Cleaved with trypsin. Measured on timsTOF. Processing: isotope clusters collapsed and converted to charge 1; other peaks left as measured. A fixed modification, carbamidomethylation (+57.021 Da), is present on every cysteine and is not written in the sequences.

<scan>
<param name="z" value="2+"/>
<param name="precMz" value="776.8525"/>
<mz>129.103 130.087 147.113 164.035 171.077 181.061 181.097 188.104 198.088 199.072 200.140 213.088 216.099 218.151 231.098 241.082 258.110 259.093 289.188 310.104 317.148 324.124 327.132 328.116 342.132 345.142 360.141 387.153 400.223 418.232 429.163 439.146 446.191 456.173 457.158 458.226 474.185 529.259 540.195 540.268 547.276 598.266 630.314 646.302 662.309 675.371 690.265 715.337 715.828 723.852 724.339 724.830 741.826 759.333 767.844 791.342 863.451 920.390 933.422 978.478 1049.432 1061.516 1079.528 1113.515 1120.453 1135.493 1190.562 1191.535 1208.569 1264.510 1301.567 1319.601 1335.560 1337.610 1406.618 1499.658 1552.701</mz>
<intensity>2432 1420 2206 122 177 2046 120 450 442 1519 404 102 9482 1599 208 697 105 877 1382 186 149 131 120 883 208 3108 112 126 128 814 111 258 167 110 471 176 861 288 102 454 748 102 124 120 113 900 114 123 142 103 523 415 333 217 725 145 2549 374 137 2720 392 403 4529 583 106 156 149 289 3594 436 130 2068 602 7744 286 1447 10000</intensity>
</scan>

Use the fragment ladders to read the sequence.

The precursor at m/z 776.8525 with charge 2+ has a neutral mass of 1551.690 Da.

Start at 19.018 (water plus a proton) and follow the y series from the C-terminus:
y1 147.113: +128.095 = K
y2 218.151: +71.038 = A
y3 289.188: +71.037 = A
y4 418.232: +129.044 = E
y5 547.276: +129.044 = E
y6 675.371: +128.095 = K
y8 863.451: +188.080 = tentatively G + M, or S + T, order unknown
y9 978.478: +115.027 = D
y10 1079.528: +101.050 = T
y11 1208.569: +129.041 = E
y12 1337.610: +129.041 = E
Remaining mass between the last y ion and MH+: 215.09 = tentatively N + T, or Q + S, order unknown

b ions read from the N-terminal end; the starting point is a proton (1.007):
b2 216.099: +215.092 = tentatively N + T, or Q + S, order unknown
b3 345.142: +129.043 = E
b4 474.185: +129.043 = E
b6 690.265: +216.080 = tentatively D + T, or E + S, order unknown
b ion 1335.560: +645.295 = a stretch that the mass alone does not identify
MH+ less water exceeds the last b ion by 199.13, corresponding to tentatively A + K, order unknown

Result: [gap 215.092]EETD[gap 188.080]KEEAAK, incomplete where a mass is shown.

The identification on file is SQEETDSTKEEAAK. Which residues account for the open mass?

The gap of 215.092 is SQ, calculated 215.091.
The gap of 188.080 is ST, calculated 188.080.
Total: 1551.690 Da calculated, 1551.690 Da from the precursor.

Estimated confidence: 0.99
Explained peaks:
* 129.10 = y1-H2O
* 130.09 = y1-NH3
* 147.11 = y1
* 188.10 = a2
* 198.09 = b2-H2O
* 199.07 = b2-NH3
* 200.14 = y2-H2O
* 213.09 = internal ET-H2O
* 216.10 = b2
* 218.15 = y2
* 231.10 = internal ET
* 241.08 = internal EE-H2O
* 258.11 = internal QE
* 259.09 = internal EE
* 289.19 = y3
* 317.15 = a3
* 327.13 = b3-H2O
* 328.12 = b3-NH3
* 342.13 = internal EET-H2O
* 345.14 = b3
* 360.14 = internal EET
* 387.15 = internal QEE
* 400.22 = y4-H2O
* 418.23 = y4
* 446.19 = a4
* 456.17 = b4-H2O
* 457.16 = b4-NH3
* 458.23 = internal KEEA
* 474.19 = b4
* 529.26 = y5-H2O
* 540.27 = y10++
* 547.28 = y5
* 675.37 = y6
* 690.27 = b6
* 724.34 = y13-H2O++
* 724.83 = y13-NH3++
* 767.84 = parent-H2O++
* 863.45 = y8
* 978.48 = y9
* 1061.52 = y10-H2O
* 1079.53 = y10
* 1190.56 = y11-H2O
* 1191.54 = y11-NH3
* 1208.57 = y11
* 1319.60 = y12-H2O
* 1335.56 = b12
* 1337.61 = y12
* 1552.70 = parent